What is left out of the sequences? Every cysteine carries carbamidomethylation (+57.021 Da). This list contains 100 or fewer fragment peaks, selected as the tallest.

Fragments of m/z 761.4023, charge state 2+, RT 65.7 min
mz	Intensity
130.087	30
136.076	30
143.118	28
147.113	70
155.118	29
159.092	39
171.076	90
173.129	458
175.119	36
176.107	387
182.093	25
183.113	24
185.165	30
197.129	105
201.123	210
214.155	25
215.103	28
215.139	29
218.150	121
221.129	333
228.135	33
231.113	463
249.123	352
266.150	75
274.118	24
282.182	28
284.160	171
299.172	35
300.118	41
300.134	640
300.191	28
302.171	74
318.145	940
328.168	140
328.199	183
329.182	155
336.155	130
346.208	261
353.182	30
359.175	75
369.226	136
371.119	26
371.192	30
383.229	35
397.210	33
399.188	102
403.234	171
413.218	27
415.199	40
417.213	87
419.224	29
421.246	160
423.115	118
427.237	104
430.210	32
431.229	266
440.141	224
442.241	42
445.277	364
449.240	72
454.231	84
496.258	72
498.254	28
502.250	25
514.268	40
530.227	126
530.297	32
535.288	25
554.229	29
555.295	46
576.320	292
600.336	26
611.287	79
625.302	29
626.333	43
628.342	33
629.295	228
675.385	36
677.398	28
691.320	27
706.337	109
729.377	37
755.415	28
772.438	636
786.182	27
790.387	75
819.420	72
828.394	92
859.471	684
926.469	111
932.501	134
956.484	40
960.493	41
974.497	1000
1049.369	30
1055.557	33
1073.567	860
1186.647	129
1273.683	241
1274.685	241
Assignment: FTSIVDSPVMVQAK
Confidence: confident
Close rivals: none found
PTMs: none
Elemental formula: C68H112N16O21S
Calculated monoisotopic mass: 1520.7909 Da
Backbone bonds with an ion: 12 of 13
Protein's organism: Mus musculus
Order not fixed by the main ion series: F1-T2
Matched peaks: 974.497 y9; 318.145 b3-H2O; 1073.567 y10; 859.471 y8; 772.438 y7; 231.113 b2-H2O; 445.277 y4; 249.123 b2; 221.129 a2; 576.320 y5; 431.229 b4-H2O; 346.208 y3; 1274.685 y12 isotope; 1273.683 y12; 201.123 y2-NH3; 328.199 y3-H2O; 284.160 internal-SPV; 421.246 a4; 329.182 y3-NH3; 328.168 internal-PVM; 336.155 b3; 1186.647 y11; 218.150 y2; 197.129 internal-PV; 427.237 internal-PVMV; 399.188 internal-VDSP; 266.150 internal-SPV-H2O; 359.175 internal-MVQ; 302.171 internal-TSI; 449.240 b4; 147.113 y1; 555.295 internal-PVMVQ; 626.333 internal-PVMVQA; 300.118 internal-DSP; 956.484 y9-H2O; 415.199 internal-SPVM; 675.385 y6; 299.172 internal-VQA; 1055.557 y10-H2O; 228.135 internal-VQ; 628.342 y12-H2O^2+; 430.210 internal-MVQA; 530.297 b5-H2O; 130.087 y1-NH3; 215.103 internal-VD; 300.191 internal-SIV; 282.182 internal-SIV-H2O; 755.415 y7-NH3

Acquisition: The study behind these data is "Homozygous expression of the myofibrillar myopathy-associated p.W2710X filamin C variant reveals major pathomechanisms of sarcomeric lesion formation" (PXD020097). Material from Mus musculus was analysed. Experimental condition: material: soleus muscle fiber sarcoplasm, laser-microdissected; extract: tryptic digest. Proteolytic enzyme: trypsin. Run on Q Exactive.